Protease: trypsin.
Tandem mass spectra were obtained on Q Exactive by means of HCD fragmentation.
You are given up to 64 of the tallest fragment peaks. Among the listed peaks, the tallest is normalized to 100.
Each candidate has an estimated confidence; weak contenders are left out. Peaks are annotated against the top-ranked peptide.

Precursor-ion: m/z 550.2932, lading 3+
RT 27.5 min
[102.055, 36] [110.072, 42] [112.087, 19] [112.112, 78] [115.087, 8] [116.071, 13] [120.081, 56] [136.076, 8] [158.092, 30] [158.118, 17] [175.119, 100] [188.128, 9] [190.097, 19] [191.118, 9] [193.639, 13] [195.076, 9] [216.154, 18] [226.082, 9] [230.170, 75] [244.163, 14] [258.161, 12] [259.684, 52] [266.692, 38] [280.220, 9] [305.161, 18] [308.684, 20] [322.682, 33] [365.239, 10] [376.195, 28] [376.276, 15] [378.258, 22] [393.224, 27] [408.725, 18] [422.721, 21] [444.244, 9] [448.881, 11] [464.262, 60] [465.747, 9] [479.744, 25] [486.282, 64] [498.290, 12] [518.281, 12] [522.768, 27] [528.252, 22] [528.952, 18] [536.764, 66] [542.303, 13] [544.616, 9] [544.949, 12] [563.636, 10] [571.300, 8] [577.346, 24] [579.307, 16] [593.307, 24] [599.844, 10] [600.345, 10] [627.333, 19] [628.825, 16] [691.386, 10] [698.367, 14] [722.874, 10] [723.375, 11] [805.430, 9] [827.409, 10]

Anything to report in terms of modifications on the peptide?
Yes, it bears a TMT 6/10/11-plex tag on the N-terminus.

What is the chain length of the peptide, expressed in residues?
The peptide is 12 residues long.

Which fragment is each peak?
102.055: imm E | 112.087: imm R-NH3 | 120.081: imm F | 158.092: y1-NH3+ | 175.119: y1+ | 193.639: b1++ | 230.170: cleaved tag | 258.161: b2++ | 305.161: y2-NH3+ | 322.682: b3++ | 376.195: y3-NH3+ | 393.224: y3+ | 422.721: b5++ | 464.262: y4+ | 479.744: b6++ | 498.290: b2-NH3+ | 528.252: b7-NH3++ | 536.764: b7++ | 544.616: precursor-NH3+++ | 544.949: precursor-NH3+++ isotope | 577.346: y5+ | 593.307: b8++ | 627.333: b3-NH3+ | 628.825: b9++ | 691.386: y6+ | 698.367: b4-NH3+ | 805.430: y7+ | 827.409: b5-NH3+

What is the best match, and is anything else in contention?
[+229.1629]-REEAENNLAAFR
Match confidence: 0.99